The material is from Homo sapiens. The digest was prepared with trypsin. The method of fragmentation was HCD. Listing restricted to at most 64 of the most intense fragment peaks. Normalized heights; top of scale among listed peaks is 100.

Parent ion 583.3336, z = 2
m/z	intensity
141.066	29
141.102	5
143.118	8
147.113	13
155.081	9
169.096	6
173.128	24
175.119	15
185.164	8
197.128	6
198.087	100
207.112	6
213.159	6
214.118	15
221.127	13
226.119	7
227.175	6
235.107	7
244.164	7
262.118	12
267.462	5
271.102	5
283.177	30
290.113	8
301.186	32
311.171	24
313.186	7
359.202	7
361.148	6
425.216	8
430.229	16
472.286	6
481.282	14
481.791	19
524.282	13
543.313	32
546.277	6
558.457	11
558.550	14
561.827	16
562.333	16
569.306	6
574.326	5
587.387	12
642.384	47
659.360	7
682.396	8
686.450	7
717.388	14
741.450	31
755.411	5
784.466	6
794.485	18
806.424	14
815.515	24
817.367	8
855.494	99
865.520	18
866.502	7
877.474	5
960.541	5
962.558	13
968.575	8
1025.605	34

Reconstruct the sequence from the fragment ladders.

The precursor sits at m/z 583.3336 with charge 2+, so the neutral mass is 1164.653 Da.

y series, read from the C-terminus, starting from water plus a proton (19.018):
y1 147.113: +128.095 = K
y2 244.164: +97.051 = P
y3 301.186: +57.022 = G
y4 430.229: +129.043 = E
y5 543.313: +113.084 = L/I
y6 642.384: +99.071 = V
y7 741.450: +99.066 = V
y8 855.494: +114.044 = N
y9 968.575: +113.081 = L/I
y10 1025.605: +57.030 = G
Last y -> MH+ (whole peptide): 140.05 = P with the terminal +43.01

b ladder, read from the N-terminal end, beginning with a proton (1.007):
b1 141.066: +140.059 = P with the terminal +43.01
b2 198.087: +57.021 = G
b3 311.171: +113.084 = L/I
b4 425.216: +114.045 = N
b5 524.282: +99.066 = V

The peptide matched here is [Carbamyl]-PGLNVVLEGPK; its mass is calculated as 1164.650 Da. Telling L from I takes more than these masses.

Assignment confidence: almost certain
Assignments:
198.087 → b2
855.494 → y8
642.384 → y6
1025.605 → y10
543.313 → y5
301.186 → y3
741.450 → y7
283.177 → a3
141.066 → b1
311.171 → b3
430.229 → y4
214.118 → NV internal
147.113 → y1
524.282 → b5
155.081 → GP internal
185.164 → VL-CO internal
968.575 → y9
425.216 → b4
313.186 → NVV internal
244.164 → y2
213.159 → VL internal
574.326 → parent-H2O++